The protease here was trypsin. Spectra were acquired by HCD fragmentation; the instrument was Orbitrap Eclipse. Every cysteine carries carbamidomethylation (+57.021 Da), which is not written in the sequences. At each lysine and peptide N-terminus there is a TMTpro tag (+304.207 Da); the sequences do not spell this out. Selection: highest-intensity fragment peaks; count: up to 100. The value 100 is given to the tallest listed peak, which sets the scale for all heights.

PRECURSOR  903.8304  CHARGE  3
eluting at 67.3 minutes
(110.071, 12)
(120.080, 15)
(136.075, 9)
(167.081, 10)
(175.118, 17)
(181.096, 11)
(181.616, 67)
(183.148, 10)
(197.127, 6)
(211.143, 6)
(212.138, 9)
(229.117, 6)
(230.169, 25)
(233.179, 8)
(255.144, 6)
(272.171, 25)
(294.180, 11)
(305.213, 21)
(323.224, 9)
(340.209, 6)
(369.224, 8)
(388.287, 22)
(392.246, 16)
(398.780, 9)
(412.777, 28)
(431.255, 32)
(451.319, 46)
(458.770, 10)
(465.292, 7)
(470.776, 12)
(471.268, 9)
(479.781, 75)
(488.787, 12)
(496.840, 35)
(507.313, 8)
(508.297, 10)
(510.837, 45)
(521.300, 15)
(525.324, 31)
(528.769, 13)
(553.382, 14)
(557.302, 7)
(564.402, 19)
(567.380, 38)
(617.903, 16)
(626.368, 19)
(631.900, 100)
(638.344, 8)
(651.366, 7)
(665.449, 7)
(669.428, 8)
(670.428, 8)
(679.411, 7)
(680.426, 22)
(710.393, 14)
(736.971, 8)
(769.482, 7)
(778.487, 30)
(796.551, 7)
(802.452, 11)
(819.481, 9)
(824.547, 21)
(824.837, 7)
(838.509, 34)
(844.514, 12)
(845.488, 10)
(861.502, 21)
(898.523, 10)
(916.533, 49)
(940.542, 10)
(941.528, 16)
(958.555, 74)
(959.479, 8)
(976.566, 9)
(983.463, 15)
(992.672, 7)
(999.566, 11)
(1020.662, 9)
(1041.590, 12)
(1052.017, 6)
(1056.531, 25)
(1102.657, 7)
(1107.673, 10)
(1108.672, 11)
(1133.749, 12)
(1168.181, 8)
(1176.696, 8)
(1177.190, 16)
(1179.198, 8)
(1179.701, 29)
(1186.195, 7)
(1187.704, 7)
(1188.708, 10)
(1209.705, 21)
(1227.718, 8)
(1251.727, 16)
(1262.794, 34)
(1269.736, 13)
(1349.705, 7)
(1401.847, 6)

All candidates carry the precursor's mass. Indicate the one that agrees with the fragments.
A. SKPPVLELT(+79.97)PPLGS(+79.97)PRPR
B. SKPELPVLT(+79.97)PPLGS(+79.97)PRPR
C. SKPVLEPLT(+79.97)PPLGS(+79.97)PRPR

Option: C; peptide: SKPVLEPLT(+79.97)PPLGS(+79.97)PRPR. Matching b and y ions: 11 for A, 11 for B and 17 for C.

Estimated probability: 99%
Matched peaks: y(1) at 175.118, PL-CO internal at 183.148, PV internal at 197.127, PL internal at 211.143, y(2)-NH3 at 255.144, y(2) at 272.171, intact tag at 305.213, b(1) at 392.246, b(2)^2+ at 412.777, y(8)-H3PO4^2+ at 431.255, y(9)-H3PO4^2+ at 479.781, y(4)-H2O at 507.313, y(4)-NH3 at 508.297, b(4)^2+ at 510.837, y(4) at 525.324, y(9)^2+ at 528.769, b(5)^2+ at 567.380, b(6)^2+ at 631.900, y(6)-H3PO4 at 651.366, b(7)^2+ at 680.426, b(8)^2+ at 736.971, b(9)-H3PO4^2+ at 778.487, a(2) at 796.551, b(2) at 824.547, y(8)-H3PO4 at 861.502, y(9)-H3PO4 at 958.555, y(8) at 959.479, a(4) at 992.672, b(4) at 1020.662, y(9) at 1056.531, b(5) at 1133.749, b(6) at 1262.794, y(12)-H3PO4 at 1349.705